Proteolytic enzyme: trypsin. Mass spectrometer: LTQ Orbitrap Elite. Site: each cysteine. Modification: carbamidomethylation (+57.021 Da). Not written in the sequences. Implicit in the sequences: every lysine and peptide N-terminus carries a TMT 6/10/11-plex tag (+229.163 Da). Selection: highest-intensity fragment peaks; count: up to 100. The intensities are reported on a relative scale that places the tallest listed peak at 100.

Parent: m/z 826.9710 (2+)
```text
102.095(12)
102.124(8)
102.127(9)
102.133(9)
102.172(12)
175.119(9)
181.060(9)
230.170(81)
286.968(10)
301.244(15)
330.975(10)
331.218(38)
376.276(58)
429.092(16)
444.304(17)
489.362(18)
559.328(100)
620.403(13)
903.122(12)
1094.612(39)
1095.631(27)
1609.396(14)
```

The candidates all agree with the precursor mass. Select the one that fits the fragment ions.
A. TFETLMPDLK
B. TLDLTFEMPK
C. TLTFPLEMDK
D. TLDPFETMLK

D fits best. Match counts for b and y ions: 3 for A, 5 for B, 3 for C and 7 for D.

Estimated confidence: secure
Peak annotations: tag ion (230.170) | b1+ (331.218) | y1+ (376.276) | b2+ (444.304) | y2+ (489.362) | b3+ (559.328) | y3+ (620.403) | y7+ (1094.612)